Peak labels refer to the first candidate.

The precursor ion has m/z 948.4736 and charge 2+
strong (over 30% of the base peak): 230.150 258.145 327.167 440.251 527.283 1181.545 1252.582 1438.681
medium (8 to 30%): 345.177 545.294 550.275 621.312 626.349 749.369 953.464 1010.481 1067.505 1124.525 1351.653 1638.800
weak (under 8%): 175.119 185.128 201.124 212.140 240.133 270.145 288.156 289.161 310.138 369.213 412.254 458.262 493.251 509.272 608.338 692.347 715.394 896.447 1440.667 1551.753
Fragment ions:
175.119 y1 +R
289.161 y3 +GG
493.251 y5 +GF
550.275 y6 +G
621.312 y7 +A
692.347 y8 +A
749.369 y9 +G
896.447 y10 +F
953.464 y11 +G
1010.481 y12 +G
1067.505 y13 +G
1124.525 y14 +G
1181.545 y15 +G
1252.582 y16 +A
1351.653 y17 +V
1438.681 y18 +S
1638.800 y20 +SI
258.145 b2 +(cam)-SI
345.177 b3 +S
458.262 b4 +I
545.294 b5 +S
715.394 b7 +VA
240.133 b2-H2O
327.167 b3-H2O
440.251 b4-H2O
527.283 b5-H2O
626.349 b6-H2O
230.150 a2
201.124 int. IS
270.145 int. SIS-H2O
288.156 int. SIS
Match: (cam)-SISISVAGGGGGFGAAGGFGGR (confidence 65%) / something unlisted (confidence 35%)
Neutral mass: 1894.933 Da

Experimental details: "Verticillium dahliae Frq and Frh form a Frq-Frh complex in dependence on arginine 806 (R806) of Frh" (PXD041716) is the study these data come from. Taxon: Verticillium dahliae JR2. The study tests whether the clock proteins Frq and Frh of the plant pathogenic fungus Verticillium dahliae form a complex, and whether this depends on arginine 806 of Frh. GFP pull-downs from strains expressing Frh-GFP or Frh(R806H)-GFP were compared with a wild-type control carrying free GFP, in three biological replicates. Experimental condition: strain: JR2; material: mycelium; medium: simulated xylem medium; time: 2 days; extract: GFP pull-down eluate. Protease: trypsin. The experiment used Q Exactive HF as its mass spectrometer. Charge deconvolution was applied to those fragments whose charge was readable.